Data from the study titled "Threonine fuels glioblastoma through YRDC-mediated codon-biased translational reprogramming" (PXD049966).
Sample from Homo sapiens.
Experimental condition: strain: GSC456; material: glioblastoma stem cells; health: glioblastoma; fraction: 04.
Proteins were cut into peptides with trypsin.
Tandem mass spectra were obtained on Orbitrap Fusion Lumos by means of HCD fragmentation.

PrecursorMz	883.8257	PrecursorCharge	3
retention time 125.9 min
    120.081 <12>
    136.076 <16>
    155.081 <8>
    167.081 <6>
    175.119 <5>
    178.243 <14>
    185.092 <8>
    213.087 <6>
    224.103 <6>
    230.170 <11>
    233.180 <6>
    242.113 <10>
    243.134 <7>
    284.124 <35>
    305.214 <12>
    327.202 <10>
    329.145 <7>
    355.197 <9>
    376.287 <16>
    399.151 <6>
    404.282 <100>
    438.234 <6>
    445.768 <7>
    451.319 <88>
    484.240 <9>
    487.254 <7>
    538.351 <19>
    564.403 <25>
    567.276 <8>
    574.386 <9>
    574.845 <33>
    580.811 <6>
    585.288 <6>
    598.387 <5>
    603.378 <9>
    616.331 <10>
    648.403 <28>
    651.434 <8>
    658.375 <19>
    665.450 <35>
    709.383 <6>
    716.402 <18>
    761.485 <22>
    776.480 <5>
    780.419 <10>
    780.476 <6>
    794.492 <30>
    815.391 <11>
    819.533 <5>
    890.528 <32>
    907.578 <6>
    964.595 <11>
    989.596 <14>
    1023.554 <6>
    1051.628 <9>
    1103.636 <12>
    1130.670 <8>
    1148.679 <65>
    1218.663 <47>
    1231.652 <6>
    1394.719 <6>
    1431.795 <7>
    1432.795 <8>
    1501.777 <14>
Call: [+304.2071]-VPFLEVNDPGEPSGLETLK[+304.2071] 99%
Modifications: a TMTpro tag on the N-terminus and a TMTpro tag on K19
Molecular formula: C108[13C]14H195N23[15N]4O37
Calculated mass: 2648.4558 Da
Precursor error: -0.2 ppm
Matched intensity: 78%
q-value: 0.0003
Taxon: Homo sapiens
Precursor neutral mass: 2648.455 Da
Order taken from the database: P2-F3, P9-E11
Annotation:
    120.081 <12> "immonium F"
    136.076 <16> "unknown"
    155.081 <8> "internal-PG"
    167.081 <6> "internal-PS-H2O"
    175.119 <5> "unknown"
    178.243 <14> "unknown"
    185.092 <8> "internal-PS"
    213.087 <6> "internal-DP"
    224.103 <6> "internal-PSG-H2O"
    230.170 <11> "unknown"
    233.180 <6> "unknown"
    242.113 <10> "internal-PSG"
    243.134 <7> "internal-LE"
    284.124 <35> "internal-PGE"
    305.214 <12> "cleaved tag"
    327.202 <10> "unknown"
    329.145 <7> "internal-VND"
    355.197 <9> "internal-PSGL"
    376.287 <16> "a1"
    399.151 <6> "internal-DPGE"
    404.282 <100> "b1"
    438.234 <6> "unknown"
    445.768 <7> "unknown"
    451.319 <88> "y1"
    484.240 <9> "internal-PSGLE"
    487.254 <7> "internal-PFLE"
    538.351 <19> "unknown"
    564.403 <25> "y2"
    567.276 <8> "unknown"
    574.386 <9> "unknown"
    574.845 <33> "y8++"
    580.811 <6> "unknown"
    585.288 <6> "internal-PSGLET"
    598.387 <5> "unknown"
    603.378 <9> "unknown"
    616.331 <10> "unknown"
    648.403 <28> "b3"
    651.434 <8> "unknown"
    658.375 <19> "unknown"
    665.450 <35> "y3"
    709.383 <6> "unknown"
    716.402 <18> "y11++"
    761.485 <22> "b4"
    776.480 <5> "y4-H2O"
    780.419 <10> "unknown"
    780.476 <6> "unknown"
    794.492 <30> "y4"
    815.391 <11> "unknown"
    819.533 <5> "unknown"
    890.528 <32> "b5"
    907.578 <6> "y5"
    964.595 <11> "y6"
    989.596 <14> "b6"
    1023.554 <6> "unknown"
    1051.628 <9> "y7"
    1103.636 <12> "b7"
    1130.670 <8> "y8-H2O"
    1148.679 <65> "y8"
    1218.663 <47> "b8"
    1231.652 <6> "unknown"
    1394.719 <6> "unknown"
    1431.795 <7> "y11"
    1432.795 <8> "y11 isotope"
    1501.777 <14> "b11"